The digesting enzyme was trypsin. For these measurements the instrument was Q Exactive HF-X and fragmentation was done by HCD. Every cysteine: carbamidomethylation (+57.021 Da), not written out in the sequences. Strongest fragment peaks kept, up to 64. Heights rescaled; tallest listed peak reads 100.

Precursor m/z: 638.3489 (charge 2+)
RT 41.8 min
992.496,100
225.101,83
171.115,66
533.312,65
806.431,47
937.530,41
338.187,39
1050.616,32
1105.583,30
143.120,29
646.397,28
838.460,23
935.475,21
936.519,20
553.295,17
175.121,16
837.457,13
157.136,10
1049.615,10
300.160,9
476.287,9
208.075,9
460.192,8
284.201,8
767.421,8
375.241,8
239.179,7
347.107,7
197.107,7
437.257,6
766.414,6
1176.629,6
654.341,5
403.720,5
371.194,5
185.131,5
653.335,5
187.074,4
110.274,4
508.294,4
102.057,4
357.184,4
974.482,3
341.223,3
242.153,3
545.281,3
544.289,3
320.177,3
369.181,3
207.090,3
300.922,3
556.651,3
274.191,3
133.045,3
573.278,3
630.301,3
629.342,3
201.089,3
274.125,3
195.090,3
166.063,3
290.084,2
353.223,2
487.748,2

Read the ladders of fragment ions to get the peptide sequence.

Neutral precursor mass: 1274.683 Da, from m/z 638.3489 at charge 2+.

y fragments, read from the C-terminus, starting with one water and one proton (19.018):
y1 175.121: +156.103 = R
y2 274.191: +99.070 = V
y3 375.241: +101.050 = T
y4 476.287: +101.046 = T
y5 533.312: +57.025 = G
y6 646.397: +113.085 = L/I
y7 806.431: +160.034 = C(+57.02)
y8 935.475: +129.044 = E
y9 992.496: +57.021 = G
y10 1105.583: +113.087 = L/I
y11 1176.629: +71.046 = A
From the last y ion to the intact peptide (MH+): 99.06 = V

b ions in order from the N-terminus, measured from a proton (1.007):
b2 171.115: +170.108 = maybe A + V, or G + L/I; order not shown
b3 284.201: +113.086 = L/I
b4 341.223: +57.022 = G
b6 630.301: +289.078 = maybe C(+57.02) + E; order not shown

The peptide comes out as VALGECIGTTVR, calculated mass 1274.665 Da. Caveat: nothing in these steps tells L from I.

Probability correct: 0.99
Ion assignments: 102.06 (immonium E), 133.05 (immonium C(cam)), 143.12 (a2), 157.14 (internal AL-CO), 171.12 (b2), 175.12 (y1), 185.13 (internal AL), 187.07 (internal GE), 242.15 (internal ALG), 274.13 (internal CI), 274.19 (y2), 284.20 (b3), 290.08 (internal EC), 300.16 (internal LGE), 341.22 (b4), 347.11 (internal GEC), 375.24 (y3), 403.72 (y7^2+), 460.19 (internal LGEC), 476.29 (y4), 487.75 (y9-H2O^2+), 533.31 (y5), 544.29 (y10-H2O^2+), 553.30 (y10^2+), 629.34 (precursor-H2O^2+), 630.30 (b6), 646.40 (y6), 806.43 (y7), 935.48 (y8), 974.48 (y9-H2O), 992.50 (y9), 1105.58 (y10), 1176.63 (y11)
Probably co-isolated: SHIVAITFTER [z=2] - 225.10 (b2), 338.19 (b3), 437.26 (b4), 508.29 (b5), 653.34 (y5), 837.46 (y7), 1049.62 (y9)